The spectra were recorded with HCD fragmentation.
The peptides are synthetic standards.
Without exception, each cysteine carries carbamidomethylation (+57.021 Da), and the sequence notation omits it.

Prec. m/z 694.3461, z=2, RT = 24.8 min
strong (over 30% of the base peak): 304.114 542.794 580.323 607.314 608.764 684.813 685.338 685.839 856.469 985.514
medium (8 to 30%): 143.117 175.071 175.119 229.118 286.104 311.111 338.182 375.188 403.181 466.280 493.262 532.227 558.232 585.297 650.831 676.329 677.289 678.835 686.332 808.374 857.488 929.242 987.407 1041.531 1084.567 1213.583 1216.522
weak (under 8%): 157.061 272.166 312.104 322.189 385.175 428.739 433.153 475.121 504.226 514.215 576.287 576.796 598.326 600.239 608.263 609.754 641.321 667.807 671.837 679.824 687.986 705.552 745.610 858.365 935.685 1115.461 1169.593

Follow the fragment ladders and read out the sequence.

The precursor ion at m/z 694.3461 carries charge 2+, so its neutral mass is 1386.678 Da.

y ladder as read from the C-terminus, with water plus a proton (19.018) as the base:
y1 175.119: +156.101 = R
y2 338.182: +163.063 = Y
y3 466.280: +128.098 = K
y4 580.323: +114.043 = N
y6 856.469: +276.146 = a gap (could be L/I + Y, in either order)
y7 985.514: +129.045 = E
y8 1084.567: +99.053 = V
Delta (MH+ - last y): 303.12 = a gap (could be M(+15.99) + R, in either order)

b ions in order from the N-terminus, measured from a proton (1.007):
b2 175.071: +174.064 = possibly S + S
b3 304.114: +129.043 = E
b4 403.181: +99.067 = V
b5 532.227: +129.046 = E
b7 808.374: +276.147 = a gap (could be L/I + Y, in either order)
b? 1213.583: +405.209 = a gap, left open
The last b ion falls 156.09 short of MH+ minus water, which corresponds to R

The steps fix [gap 174.064]EVE[gap 276.147]NKYR, where a mass stands for residues that they leave open.

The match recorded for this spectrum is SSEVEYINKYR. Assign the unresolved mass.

The gap of 174.064 is SS, calculated 174.064.
The gap of 276.147 is YI, calculated 276.147.
Its calculated mass is 1386.678 Da, and the precursor gives 1386.678.

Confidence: 99%
Ions assigned: precursor-NH3++ 685.84, precursor-H2O++ 685.34, y7+ 985.51, y6+ 856.47, y8++ 542.79, y4+ 580.32, b3+ 304.11, y9++ 607.31, b3-H2O+ 286.10, b4+ 403.18, y1+ 175.12, y2+ 338.18, b5+ 532.23, y8+ 1084.57, b10+ 1213.58, y10++ 650.83, b6-H2O+ 677.29, b7+ 808.37, y7++ 493.26, b2+ 175.07, a4+ 375.19, internal-EV 229.12, y3+ 466.28, b5-H2O+ 514.22, b4-H2O+ 385.18, y6++ 428.74, b2-H2O+ 157.06